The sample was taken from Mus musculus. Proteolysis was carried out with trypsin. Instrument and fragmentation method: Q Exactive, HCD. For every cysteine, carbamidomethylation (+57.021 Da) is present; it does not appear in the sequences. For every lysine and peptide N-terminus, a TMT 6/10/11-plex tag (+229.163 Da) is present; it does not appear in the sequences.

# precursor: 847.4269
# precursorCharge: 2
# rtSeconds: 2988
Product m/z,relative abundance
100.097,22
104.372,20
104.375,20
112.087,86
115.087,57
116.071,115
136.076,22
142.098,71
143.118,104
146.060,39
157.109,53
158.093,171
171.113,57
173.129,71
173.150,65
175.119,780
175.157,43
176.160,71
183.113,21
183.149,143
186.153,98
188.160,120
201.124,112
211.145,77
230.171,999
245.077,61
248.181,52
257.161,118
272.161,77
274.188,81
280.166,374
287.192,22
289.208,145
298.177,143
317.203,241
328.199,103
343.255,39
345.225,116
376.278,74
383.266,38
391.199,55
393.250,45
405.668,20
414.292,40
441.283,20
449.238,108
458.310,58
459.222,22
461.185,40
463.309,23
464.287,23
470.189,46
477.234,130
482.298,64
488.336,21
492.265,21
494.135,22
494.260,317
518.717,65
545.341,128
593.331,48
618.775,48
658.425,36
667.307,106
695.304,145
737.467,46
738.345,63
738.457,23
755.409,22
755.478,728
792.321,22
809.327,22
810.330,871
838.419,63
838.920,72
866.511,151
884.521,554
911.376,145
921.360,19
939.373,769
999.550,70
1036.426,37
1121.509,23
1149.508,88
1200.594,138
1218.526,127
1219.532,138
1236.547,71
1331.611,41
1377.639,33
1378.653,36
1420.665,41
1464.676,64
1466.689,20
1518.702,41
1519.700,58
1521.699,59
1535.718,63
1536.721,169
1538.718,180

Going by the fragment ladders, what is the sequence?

Precursor m/z = 847.4269, charge = 2+, neutral mass = 1692.839 Da.

y-ion series, C-terminus onward, starting at 19.018 (water plus a proton):
y1 175.119: +156.101 = R
y2 274.188: +99.069 = V
y3 345.225: +71.037 = A
y4 458.310: +113.085 = L/I
y5 545.341: +87.031 = S
y6 658.425: +113.084 = L/I
y7 755.478: +97.053 = P
y8 884.521: +129.043 = E
y9 999.550: +115.029 = D
y? 1377.639: +378.089 = a gap that this step does not resolve
The whole peptide (MH+) lies 316.21 above the last y ion, matching S with the terminal +229.16

b ladder (N-terminus first), start = proton (1.007):
b1 317.203: +316.196 = S with the terminal +229.16
b2 477.234: +160.031 = C(+57.02)
b? 695.304: +218.070 = possibly A + M(+15.99), or M + S
b? 810.330: +115.026 = D
b? 939.373: +129.043 = E
b? 1036.426: +97.053 = P
b? 1149.508: +113.082 = L/I
b? 1236.547: +87.039 = S
b? 1420.665: +184.118 = possibly A + L/I
Mass difference, last b ion to MH+ minus H2O: 255.17 = possibly R + V

That gives SC(218.070 Da)DEPLSLAVR; these steps do not settle the rest. Each L may be isoleucine.

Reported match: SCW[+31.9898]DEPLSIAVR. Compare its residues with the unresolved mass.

218.070 = W[+31.9898] (calculated 218.069)
The whole peptide comes to 1692.834 Da, against 1692.839 measured.

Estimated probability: 0.90
Identified fragments:
immonium R-NH3	112.087
int. AV-CO	143.118
y1-H2O	157.109
y1-NH3	158.093
int. AV	171.113
int. LS-CO	173.129
y1	175.119
int. LS-H2O	183.113
int. PL-CO	183.149
int. LS	201.124
int. PL	211.145
tag ion	230.171
int. DE	245.077
y2-NH3	257.161
int. SIA	272.161
y2	274.188
int. PLS-H2O	280.166
a1	289.208
int. PLS	298.177
b1	317.203
y3-NH3	328.199
y3	345.225
y4-NH3	441.283
a2	449.238
y4	458.310
b2-H2O	459.222
b2	477.234
int. PLSIA	482.298
int. CW[+31.9898]D	494.135
y5	545.341
y6	658.425
a3	667.307
b3	695.304
y7-H2O	737.467
y7-NH3	738.457
y7	755.478
b4-H2O	792.321
b4	810.330
p-H2O++	838.419
p-NH3++	838.920
y8-H2O	866.511
y8	884.521
a5	911.376
b5-H2O	921.360
b5	939.373
y9	999.550
b6	1036.426
a7	1121.509
b7	1149.508
y10-NH3	1200.594
b8-H2O	1218.526
b8-H2O isotope	1219.532
b8	1236.547
b9-H2O	1331.611
y11	1377.639
y11 isotope	1378.653
b10	1420.665